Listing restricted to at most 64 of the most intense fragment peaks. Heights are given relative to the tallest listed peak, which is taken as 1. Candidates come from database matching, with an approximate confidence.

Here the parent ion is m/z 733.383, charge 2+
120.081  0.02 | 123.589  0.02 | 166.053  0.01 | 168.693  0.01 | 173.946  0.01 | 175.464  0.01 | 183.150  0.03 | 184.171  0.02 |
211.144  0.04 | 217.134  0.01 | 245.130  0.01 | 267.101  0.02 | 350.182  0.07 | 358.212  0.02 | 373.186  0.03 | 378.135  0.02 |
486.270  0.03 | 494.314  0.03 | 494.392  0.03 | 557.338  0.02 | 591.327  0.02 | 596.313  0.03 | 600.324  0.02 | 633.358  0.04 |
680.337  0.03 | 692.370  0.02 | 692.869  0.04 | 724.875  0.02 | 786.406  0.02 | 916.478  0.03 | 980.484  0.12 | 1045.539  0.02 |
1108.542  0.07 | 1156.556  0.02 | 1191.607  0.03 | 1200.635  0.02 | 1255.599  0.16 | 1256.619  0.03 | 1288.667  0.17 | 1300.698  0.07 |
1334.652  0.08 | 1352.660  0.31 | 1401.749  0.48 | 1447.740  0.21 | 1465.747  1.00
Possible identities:
* LPFQGKDRKETM(ox) [0.99]
Mods: oxidation on M12
Chemical formula: C63H104N18O20S
Explained intensity: 68%
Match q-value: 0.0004
Order not fixed by the main ion series: G5-D7, R8-E10
Peak labels:
- 120.081: immonium F
- 166.053: y1
- 183.150: a2
- 211.144: b2
- 267.101: y2
- 358.212: b3
- 373.186: int PFQ
- 378.135: y3-H2O
- 486.270: b4
- 591.327: b10-H2O^2
- 600.324: b10^2
- 680.337: y5
- 724.875: prec-NH3^2
- 786.406: b7
- 916.478: y8-CH4SO
- 980.484: y8
- 1108.542: y9
- 1191.607: y10-CH4SO
- 1255.599: y10
- 1288.667: y11-CH4SO
- 1300.698: b11
- 1334.652: y11-H2O
- 1352.660: y11
- 1465.747: prec

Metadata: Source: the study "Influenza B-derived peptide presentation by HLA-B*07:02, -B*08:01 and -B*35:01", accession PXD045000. Organism of origin: Homo sapiens. Sample details: strain: C1R.B*35:01; material: B-lymphoblastoid cells; genotype: transfected with HLA-B*35:01; treatment: uninfected; extract: HLA class I peptides immunopurified with W6/32 antibody; fraction: pool 4. Prep note: protease digestion skipped. Instrument used: Q Exactive.